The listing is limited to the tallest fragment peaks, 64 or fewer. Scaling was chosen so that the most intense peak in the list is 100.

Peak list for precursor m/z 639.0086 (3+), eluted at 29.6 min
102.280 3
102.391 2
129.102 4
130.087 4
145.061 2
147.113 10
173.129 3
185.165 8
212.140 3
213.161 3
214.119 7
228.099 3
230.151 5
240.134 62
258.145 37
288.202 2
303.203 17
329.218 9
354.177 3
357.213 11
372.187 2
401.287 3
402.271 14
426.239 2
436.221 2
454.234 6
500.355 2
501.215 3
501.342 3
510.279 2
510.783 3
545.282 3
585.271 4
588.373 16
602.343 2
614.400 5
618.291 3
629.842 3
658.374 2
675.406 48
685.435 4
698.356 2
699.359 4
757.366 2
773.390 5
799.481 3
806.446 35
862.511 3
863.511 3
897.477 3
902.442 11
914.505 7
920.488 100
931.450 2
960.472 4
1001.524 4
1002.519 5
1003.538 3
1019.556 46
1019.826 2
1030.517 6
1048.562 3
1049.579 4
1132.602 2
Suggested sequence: RPYQIDEVDNANVLLR
Match probability: 90%
Modifications: none | Error: +4.2 ppm | Backbone bonds with an ion: 11 of 15 | Source protein: Transcription-repair-coupling factor (mfd, F0RBE1) | Residues: 90-105 | Observed mass: 1914.004 Da | Order not shown by the fragments: R1-Q4, L15-R16
Assigned peaks: 902.44 is b7+, 914.51 is y8+, 614.40 is y5+, 773.39 is b6+, 685.44 is y6+, 897.48 is y8-NH3+, 545.28 is b4+, 799.48 is y7+, 401.29 is y3+, 658.37 is b5+, 500.36 is y4+, 288.20 is y2+
Probably co-isolated: GSIVNMSSVVGVK (2+, m/z 638.85): 145.06 is b2+, 147.11 is y1+, 258.15 is b3+, 303.20 is y3+, 357.21 is b4+, 402.27 is y4+, 501.34 is y5+, 588.37 is y6+, 675.41 is y7+, 806.45 is y8+, 920.49 is y9+, 1019.56 is y10+

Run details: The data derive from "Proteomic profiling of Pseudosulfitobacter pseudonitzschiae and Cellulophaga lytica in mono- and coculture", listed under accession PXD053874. Species in the dataset: Cellulophaga lytica and Pseudosulfitobacter pseudonitzschiae. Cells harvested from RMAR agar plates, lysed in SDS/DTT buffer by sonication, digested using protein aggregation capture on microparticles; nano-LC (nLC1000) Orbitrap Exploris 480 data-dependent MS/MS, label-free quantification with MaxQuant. Experimental condition: material: cells from agar colonies; medium: RMAR agar (1.2% agar). The enzyme used for digestion was trypsin. For these measurements the instrument was Orbitrap Exploris 480 and fragmentation was done by HCD.